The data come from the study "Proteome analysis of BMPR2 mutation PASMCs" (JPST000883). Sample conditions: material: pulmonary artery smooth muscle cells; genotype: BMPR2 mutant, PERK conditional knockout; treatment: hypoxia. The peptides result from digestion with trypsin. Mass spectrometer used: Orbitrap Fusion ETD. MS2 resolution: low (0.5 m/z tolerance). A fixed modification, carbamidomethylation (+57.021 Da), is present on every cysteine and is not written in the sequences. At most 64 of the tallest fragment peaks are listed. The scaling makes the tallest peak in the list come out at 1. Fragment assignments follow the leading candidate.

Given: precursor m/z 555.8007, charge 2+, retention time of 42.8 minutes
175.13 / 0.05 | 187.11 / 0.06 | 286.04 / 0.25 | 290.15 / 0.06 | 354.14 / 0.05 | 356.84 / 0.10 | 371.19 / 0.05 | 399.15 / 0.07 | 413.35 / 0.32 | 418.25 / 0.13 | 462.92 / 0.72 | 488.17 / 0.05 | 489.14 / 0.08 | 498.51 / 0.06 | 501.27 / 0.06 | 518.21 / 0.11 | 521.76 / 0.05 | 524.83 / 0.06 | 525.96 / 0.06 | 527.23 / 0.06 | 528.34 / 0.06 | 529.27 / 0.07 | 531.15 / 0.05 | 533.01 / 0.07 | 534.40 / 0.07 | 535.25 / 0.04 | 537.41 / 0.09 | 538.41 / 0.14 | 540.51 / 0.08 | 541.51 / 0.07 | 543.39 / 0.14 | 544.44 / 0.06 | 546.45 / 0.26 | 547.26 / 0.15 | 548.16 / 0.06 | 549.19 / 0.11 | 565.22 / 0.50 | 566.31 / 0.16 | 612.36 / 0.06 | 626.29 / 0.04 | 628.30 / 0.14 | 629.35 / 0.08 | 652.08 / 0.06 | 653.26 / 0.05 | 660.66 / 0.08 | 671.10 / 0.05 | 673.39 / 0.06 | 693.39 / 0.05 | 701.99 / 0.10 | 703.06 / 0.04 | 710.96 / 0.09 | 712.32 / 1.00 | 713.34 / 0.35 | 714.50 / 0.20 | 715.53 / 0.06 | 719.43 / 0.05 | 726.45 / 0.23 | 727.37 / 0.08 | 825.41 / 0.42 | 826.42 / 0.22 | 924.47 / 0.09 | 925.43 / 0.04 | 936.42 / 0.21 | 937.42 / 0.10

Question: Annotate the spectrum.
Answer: 175.13 (y1 +R), 290.15 (y2 +D), 418.25 (y3 +K), 565.22 (y4 +F), 712.32 (y5 +F), 356.84 (y5²⁺), 825.41 (y6 +L), 413.35 (y6²⁺), 924.47 (y7 +V), 462.92 (y7²⁺), 527.23 (y8²⁺ +E), 187.11 (b2 +GE), 286.04 (b3 +V), 399.15 (b4 +L), 693.39 (b6 +FF), 936.42 (b8 +KD), 371.19 (a4), 518.21 (a5 or y8-H2O²⁺), 566.31 (y4 M+1), 713.34 (y5 M+1), 826.42 (y6 M+1), 925.43 (y7 M+1), 937.42 (b8 M+1)

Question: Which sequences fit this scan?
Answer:
1. GEVLFFKDR, very strong, 98%

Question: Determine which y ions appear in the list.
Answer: y1, y2, y3, y4, y5, y6, y7 and y8.

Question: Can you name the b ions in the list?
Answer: b2, b3, b4, b6 and b8.

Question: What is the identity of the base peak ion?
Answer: At m/z 712.32: y5, corresponding to the last 5 residues (FFKDR), charge 1+.